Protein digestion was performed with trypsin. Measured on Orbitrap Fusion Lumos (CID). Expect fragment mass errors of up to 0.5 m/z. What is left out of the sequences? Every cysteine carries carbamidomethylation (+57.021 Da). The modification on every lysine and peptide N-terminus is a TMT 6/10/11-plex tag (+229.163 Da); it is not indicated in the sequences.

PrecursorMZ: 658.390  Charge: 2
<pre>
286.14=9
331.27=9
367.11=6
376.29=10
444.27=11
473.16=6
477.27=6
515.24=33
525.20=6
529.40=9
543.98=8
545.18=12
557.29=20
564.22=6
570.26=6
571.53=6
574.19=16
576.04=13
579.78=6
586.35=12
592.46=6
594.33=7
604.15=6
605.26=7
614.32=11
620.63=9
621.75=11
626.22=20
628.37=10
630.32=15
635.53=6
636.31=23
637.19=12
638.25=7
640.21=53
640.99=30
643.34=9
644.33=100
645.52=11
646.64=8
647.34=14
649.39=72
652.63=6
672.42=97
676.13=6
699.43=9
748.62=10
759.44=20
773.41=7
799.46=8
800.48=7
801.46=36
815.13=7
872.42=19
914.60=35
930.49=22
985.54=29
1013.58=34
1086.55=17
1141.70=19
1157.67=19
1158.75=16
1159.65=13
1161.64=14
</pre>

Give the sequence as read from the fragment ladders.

The precursor's neutral mass is 1314.765 Da, given m/z 658.390 and charge 2+.

y series (read from the C-terminus; start 19.018, water plus a proton):
y ion 515.24: +496.22 = a gap (residues unknown)
y ion 644.33: +129.09 = E
y ion 759.44: +115.11 = D
y ion 872.42: +112.98 = L/I
y ion 985.54: +113.12 = L/I
Last y ion to MH+: 330.23 = T with the terminal +229.16

b series, read from the N-terminus, beginning at a proton (1.007):
b1 331.27: +330.26 = T with the terminal +229.16
b2 444.27: +113.00 = L/I
b3 557.29: +113.02 = L/I
b4 672.42: +115.13 = D
b5 801.46: +129.04 = E
b6 914.60: +113.14 = L/I
b7 1013.58: +98.98 = V
b8 1141.70: +128.12 = Q
Going from the last b ion to the whole peptide (MH+ minus water): 156.06 = R

Sequence matched: TILDELVQR (theoretical mass 1314.771 Da). These steps cannot tell L from I.

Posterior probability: 99%
Fragment annotation: y2-NH3+ 286.14, b1+ 331.27, b2+ 444.27, y4+ 515.24, a3+ 529.40, b3+ 557.29, y5+ 644.33, y5+ M+1 645.52, p-H2O++ 649.39, b4+ 672.42, y6+ 759.44, a5+ 773.41, b5+ 801.46, y7+ 872.42, b6+ 914.60, y8+ 985.54, b7+ 1013.58, b8+ 1141.70